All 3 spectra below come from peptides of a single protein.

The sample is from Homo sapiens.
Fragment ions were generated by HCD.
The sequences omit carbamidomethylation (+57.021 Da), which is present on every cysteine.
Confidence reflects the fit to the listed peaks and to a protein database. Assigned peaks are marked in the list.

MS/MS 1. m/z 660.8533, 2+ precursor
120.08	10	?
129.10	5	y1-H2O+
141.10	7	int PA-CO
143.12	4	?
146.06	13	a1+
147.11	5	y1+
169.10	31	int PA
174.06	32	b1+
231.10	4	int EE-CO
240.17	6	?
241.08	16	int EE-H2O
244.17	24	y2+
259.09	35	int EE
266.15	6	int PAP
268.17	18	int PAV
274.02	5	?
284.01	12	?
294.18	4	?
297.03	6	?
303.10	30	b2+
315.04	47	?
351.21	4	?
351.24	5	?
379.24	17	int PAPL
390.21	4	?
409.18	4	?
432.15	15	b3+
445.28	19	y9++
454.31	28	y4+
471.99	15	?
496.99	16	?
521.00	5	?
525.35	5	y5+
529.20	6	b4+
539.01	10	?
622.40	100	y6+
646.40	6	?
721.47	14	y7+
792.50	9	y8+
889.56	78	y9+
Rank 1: [Acetyl]-MEEPAVPAPLPK (confident)

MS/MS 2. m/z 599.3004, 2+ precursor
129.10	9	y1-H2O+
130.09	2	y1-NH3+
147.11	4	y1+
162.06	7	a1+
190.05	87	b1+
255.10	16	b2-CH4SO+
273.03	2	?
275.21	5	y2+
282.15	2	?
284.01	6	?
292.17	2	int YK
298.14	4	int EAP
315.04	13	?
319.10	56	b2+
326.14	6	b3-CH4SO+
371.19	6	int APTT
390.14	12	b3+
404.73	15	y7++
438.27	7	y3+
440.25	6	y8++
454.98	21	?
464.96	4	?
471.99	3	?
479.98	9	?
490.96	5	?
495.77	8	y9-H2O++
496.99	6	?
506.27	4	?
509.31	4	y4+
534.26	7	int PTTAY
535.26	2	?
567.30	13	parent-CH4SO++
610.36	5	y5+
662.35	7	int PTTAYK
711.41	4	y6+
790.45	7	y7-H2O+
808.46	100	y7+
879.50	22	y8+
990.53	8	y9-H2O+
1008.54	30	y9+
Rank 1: [Acetyl]-M[Oxidation]EAPTTAYKK (confident)

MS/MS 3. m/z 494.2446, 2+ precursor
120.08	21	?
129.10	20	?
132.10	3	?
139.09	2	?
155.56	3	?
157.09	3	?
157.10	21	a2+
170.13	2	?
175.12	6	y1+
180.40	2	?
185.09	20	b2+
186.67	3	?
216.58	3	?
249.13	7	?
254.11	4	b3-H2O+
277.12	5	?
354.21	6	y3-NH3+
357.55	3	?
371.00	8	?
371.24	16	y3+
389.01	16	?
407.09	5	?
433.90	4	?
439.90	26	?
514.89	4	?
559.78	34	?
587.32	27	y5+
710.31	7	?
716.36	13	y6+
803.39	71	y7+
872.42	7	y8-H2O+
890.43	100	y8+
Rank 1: PSSESEPVR (confident)

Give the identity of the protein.
Hematopoietic lineage cell-specific protein (HCLS1, P14317).

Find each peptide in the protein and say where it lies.
MEAPTTAYKK (215-224), MEEPAVPAPLPK (285-296), PSSESEPVR (310-318).

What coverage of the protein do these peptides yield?
A total of 31 of 486 residues (6%).